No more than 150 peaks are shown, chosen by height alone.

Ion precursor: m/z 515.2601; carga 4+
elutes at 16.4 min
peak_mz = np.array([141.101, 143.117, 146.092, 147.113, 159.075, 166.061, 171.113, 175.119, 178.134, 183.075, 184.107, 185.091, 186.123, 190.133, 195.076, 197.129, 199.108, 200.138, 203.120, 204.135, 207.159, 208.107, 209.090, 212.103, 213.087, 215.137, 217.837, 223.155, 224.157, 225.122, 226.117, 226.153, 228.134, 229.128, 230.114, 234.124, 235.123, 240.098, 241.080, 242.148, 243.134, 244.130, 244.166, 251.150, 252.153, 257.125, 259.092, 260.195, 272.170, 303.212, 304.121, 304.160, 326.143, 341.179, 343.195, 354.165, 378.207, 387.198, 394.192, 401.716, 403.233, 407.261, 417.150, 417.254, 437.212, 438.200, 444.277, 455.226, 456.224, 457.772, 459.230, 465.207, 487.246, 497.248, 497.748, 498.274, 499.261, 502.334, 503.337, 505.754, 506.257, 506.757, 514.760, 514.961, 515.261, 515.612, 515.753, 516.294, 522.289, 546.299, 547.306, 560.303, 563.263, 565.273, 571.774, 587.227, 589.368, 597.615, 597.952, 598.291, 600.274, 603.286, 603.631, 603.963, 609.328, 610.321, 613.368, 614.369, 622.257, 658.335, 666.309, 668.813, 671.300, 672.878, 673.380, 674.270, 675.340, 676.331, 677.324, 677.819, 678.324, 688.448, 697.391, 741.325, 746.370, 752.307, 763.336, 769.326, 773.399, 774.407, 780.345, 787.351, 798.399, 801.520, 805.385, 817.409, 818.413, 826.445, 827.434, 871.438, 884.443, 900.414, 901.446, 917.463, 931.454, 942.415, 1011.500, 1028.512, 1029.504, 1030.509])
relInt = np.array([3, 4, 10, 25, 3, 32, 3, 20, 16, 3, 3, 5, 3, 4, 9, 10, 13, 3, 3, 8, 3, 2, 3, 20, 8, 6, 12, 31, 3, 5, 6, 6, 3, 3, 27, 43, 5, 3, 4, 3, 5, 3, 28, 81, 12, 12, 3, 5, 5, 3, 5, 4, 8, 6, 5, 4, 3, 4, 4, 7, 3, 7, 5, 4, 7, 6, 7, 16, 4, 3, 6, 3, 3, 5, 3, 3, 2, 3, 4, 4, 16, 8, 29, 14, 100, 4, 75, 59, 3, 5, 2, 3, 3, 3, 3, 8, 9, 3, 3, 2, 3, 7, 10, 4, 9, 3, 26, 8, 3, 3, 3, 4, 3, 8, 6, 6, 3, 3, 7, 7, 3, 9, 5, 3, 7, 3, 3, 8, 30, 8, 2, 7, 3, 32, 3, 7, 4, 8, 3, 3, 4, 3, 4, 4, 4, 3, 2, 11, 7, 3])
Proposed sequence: LHPDKNPNNPNAHSDFLK
Confidence: very strong, 99%
Runners-up: none
Modifications: none
Elemental formula: C90H136N28O28
Error: +1.7 ppm
Share of listed intensity explained: 23%
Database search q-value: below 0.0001
Observed mass: 2057.011 Da
Annotation: y1+ 147.113, y3++ 204.135, a2+ 223.155, a2+ M+1 224.157, b2+ 251.150, b2+ M+1 252.153, y2+ 260.195, int. NPN 326.143, int. PDK 341.179, b7++ 401.716, y3+ 407.261, y9-H2O++ 505.754, y9-NH3++ 506.257, y9-NH3++ M+1 506.757, y4+ 522.289, y10-NH3++ 563.263, y10++ 571.774, b16+++ 600.274, y16+++ 603.286, y5+ 609.328, int. PNAHSD 622.257, y12-NH3++ 668.813, y12++ 677.324, y6+ 746.370, y14++ 798.399, y7+ 817.409, y7+ M+1 818.413, y8+ 931.454, y9-NH3+ 1011.500, y9+ 1028.512, precursor++ 1029.504

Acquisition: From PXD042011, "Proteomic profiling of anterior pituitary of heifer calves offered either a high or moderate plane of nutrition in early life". The sample was sourced from Bos taurus. Sample conditions: material: anterior pituitary; treatment: high plane of nutrition; time: 21 weeks of age. Digestion of the proteins employed trypsin. Spectra were acquired by HCD fragmentation; the instrument was Q Exactive HF.